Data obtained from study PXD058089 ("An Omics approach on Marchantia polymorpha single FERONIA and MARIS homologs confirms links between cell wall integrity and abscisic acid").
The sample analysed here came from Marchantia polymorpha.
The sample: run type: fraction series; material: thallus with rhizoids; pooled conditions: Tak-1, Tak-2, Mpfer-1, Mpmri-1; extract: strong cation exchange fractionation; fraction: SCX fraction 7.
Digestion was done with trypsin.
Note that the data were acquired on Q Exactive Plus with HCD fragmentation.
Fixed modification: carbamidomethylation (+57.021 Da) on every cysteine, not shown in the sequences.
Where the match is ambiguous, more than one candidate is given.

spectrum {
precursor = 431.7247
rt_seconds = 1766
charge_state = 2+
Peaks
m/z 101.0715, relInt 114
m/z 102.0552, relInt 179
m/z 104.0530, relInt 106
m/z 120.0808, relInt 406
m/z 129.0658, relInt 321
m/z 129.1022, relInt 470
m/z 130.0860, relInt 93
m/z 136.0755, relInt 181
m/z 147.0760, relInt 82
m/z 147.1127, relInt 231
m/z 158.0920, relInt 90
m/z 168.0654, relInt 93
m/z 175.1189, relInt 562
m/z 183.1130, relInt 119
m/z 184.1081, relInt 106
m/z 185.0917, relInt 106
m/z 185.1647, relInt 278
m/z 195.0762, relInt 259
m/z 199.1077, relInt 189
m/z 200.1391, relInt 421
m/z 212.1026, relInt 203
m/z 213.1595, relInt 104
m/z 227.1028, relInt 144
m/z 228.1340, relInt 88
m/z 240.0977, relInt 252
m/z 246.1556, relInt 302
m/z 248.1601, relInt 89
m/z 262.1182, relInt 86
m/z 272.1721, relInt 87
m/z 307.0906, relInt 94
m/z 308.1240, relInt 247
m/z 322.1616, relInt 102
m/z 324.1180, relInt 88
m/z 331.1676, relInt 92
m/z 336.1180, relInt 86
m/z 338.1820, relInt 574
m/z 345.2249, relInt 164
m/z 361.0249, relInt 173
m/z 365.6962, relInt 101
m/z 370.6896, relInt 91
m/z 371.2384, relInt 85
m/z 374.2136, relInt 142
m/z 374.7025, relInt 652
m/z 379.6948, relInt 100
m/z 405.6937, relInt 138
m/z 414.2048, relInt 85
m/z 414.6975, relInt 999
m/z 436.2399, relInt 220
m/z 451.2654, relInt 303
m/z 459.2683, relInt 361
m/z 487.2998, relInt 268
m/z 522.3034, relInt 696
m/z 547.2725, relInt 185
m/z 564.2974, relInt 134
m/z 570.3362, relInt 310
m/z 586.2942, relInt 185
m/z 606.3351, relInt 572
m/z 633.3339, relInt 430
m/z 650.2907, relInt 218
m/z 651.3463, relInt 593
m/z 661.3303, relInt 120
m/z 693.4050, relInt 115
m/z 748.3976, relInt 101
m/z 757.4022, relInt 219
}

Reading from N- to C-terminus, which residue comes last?
R, arginine.

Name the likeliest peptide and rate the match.
NPEALYR (confidence 99%)

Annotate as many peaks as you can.
m/z 102.0552: Imm-E
m/z 136.0755: Imm-Y
m/z 158.0920: y1-17
m/z 175.1189: y1
m/z 184.1081: a2
m/z 195.0762: b2-17
m/z 212.1026: b2
m/z 324.1180: b3-17
m/z 338.1820: y2
m/z 365.6962: y6-18^2
m/z 374.7025: y6^2
m/z 451.2654: y3
m/z 522.3034: y4
m/z 633.3339: y5-18
m/z 651.3463: y5
m/z 748.3976: y6

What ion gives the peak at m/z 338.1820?
The annotation at m/z 338.1820 is y2, which stands for the last 2 residues (YR), charge 1+.

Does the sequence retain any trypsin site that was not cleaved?
Zero.

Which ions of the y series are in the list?
y1, y2, y3, y4, y5 and y6.